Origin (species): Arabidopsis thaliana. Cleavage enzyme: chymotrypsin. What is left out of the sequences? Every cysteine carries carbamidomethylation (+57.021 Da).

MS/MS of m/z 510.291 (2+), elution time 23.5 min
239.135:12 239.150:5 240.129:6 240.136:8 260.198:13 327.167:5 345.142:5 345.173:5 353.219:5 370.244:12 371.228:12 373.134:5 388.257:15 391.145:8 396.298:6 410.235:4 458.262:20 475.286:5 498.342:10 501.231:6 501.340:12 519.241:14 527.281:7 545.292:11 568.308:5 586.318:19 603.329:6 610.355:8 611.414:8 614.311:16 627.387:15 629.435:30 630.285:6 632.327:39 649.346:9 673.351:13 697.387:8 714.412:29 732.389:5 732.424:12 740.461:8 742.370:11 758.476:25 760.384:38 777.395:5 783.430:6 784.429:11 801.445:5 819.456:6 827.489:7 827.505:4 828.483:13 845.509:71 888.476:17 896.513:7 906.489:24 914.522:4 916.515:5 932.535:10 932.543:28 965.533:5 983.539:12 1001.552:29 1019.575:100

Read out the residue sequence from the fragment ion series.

A precursor at m/z 510.291 with charge 2+ means a neutral mass of 1018.567 Da.

Starting from water plus a proton (19.018), the y series reads from the C-terminus:
y2 260.198: +241.180 = a gap, perhaps K + L/I
y3 388.257: +128.059 = Q
y4 501.340: +113.083 = L/I
y5 629.435: +128.095 = K
y6 758.476: +129.041 = E
y7 845.509: +87.033 = S
y8 932.543: +87.034 = S
Remaining mass between the last y ion and MH+: 87.03 = S

b series, N-terminal residue first, counted from a proton (1.007):
b(n) 391.145: +390.138 = an unread stretch
b(n) 519.241: +128.096 = K
b(n) 632.327: +113.086 = L/I
b(n) 760.384: +128.057 = Q
b(n) 888.476: +128.092 = K
The last b ion falls 113.09 short of MH+ minus water, which corresponds to L/I

The peptide comes out as SSSEKIQKL, calculated mass 1018.566 Da. The mass differences alone cannot distinguish L from I.

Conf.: firm, 99%
Peak annotations: 260.20 -> y2, 370.24 -> y3-18, 371.23 -> y3-17, 373.13 -> b4-18, 388.26 -> y3, 391.15 -> b4, 458.26 -> y8-17(2+), 498.34 -> int. KIQK, 501.23 -> b5-18, 501.34 -> y4, 519.24 -> b5, 614.31 -> b6-18, 629.44 -> y5, 632.33 -> b6, 732.39 -> a7, 740.46 -> y6-18, 742.37 -> b7-18, 758.48 -> y6, 760.38 -> b7, 827.51 -> y7-18, 828.48 -> y7-17, 845.51 -> y7, 888.48 -> b8, 914.52 -> y8-18, 932.54 -> y8, 1019.58 -> precursor